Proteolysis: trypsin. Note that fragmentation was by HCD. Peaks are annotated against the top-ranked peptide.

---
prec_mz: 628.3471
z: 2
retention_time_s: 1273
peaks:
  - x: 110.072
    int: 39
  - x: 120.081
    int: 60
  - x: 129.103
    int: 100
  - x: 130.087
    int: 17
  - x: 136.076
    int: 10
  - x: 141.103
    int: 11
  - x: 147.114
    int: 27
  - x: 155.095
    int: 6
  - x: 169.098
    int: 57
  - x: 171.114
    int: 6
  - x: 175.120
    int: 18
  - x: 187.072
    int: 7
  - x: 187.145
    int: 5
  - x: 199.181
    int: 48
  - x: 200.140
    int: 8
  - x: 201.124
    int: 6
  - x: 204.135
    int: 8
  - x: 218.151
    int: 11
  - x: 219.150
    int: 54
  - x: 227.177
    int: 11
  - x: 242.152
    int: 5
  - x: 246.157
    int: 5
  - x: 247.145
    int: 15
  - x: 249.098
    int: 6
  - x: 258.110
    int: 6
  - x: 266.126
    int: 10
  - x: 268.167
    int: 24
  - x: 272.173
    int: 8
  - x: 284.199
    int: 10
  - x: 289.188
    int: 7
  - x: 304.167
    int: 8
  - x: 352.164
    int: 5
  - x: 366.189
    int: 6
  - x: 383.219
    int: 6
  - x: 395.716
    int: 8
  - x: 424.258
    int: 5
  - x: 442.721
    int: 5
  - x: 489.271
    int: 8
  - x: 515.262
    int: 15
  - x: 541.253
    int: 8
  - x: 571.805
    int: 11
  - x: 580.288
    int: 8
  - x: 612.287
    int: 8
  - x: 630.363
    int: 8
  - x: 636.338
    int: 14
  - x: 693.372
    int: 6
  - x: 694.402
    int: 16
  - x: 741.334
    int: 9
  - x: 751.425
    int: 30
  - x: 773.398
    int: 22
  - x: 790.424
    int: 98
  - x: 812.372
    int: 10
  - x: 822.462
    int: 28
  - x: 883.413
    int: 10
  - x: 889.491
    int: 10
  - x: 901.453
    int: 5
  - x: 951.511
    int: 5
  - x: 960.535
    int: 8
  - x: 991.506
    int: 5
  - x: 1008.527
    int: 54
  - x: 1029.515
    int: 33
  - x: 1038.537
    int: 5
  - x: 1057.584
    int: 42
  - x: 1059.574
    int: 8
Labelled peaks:
110.072,Imm-H
120.081,Imm-F
129.103,y(1)-H2O
130.087,y(1)-NH3
147.114,y(1)
199.181,a(2)
201.124,y(2)-NH3
218.151,y(2)
227.177,b(2)
242.152,IGA internal
284.199,b(3)
289.188,y(3)
442.721,y(8)-NH3++
489.271,y(5)
515.262,y(10)++
571.805,y(11)++
636.338,y(6)
773.398,y(7)
901.453,y(8)
1029.515,y(10)
1038.537,b(10)
Best hit: IIGAQHFAEAAK (confidence 0.90)
Modifications: none | Chemical formula: C57H90N16O16 | Calculated monoisotopic mass: 1254.6721 Da | Mass error: +6.0 ppm | Explained intensity: 40%
Likely interfering peptide: AKPAVPLGANYR, 2+, precursor 628.86. Ions: y(1) 175.120, b(2) 200.140, y(5) 580.288, y(6) 693.372, y(7) 790.424, y(8) 889.491, y(9) 960.535, y(10) 1057.584